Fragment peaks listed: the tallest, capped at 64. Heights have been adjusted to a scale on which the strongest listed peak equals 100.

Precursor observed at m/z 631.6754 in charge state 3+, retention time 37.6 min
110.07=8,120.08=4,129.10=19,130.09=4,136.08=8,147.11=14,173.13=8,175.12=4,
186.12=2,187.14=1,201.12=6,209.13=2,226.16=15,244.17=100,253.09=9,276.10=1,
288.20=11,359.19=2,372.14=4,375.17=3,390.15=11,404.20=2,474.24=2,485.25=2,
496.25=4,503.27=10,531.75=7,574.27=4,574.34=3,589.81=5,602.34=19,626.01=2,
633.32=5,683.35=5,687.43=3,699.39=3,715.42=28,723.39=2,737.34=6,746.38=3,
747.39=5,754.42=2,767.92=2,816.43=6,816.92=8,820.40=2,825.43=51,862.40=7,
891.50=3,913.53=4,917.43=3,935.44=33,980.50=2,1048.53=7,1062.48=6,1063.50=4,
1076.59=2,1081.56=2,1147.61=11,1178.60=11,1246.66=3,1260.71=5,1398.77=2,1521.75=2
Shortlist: {"KGSMVVIPTYALHHDPK": "99%"}
Mods: none
Molecular formula: C86H137N23O23S
Monoisotopic mass: 1891.9978 Da
Error: +3.4 ppm
Matched intensity: 73%
Cleavages seen: 14 of 16
Species: Homo sapiens
Neutral mass: 1892.004 Da
Residues whose order the peaks leave open: K1-G2, S3-M4
Fragment ions:
147.11 y1
244.17 y2
359.19 y3
496.25 y4
633.32 y5
746.38 y6
980.50 y8
1081.56 y9
1178.60 y10
589.81 y10^2
186.12 b2
404.20 b4
503.27 b5
602.34 b6
715.42 b7
913.53 b9
1076.59 b10
1147.61 b11
1260.71 b12
699.39 b13^2
767.92 b14^2
825.43 b15^2
129.10 y1-H2O
130.09 y1-NH3
226.16 y2-H2O
485.25 b5-H2O
816.43 b15-H2O^2
816.92 b15-NH3^2
687.43 a7
626.01 p-NH3^3
253.09 internal HD
276.10 internal GSM
375.17 internal GSMV
390.15 internal HHD
683.35 internal PTYALH
110.07 imm(H)
136.08 imm(Y)

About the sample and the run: Sample source (organism): Homo sapiens. These are HCD spectra.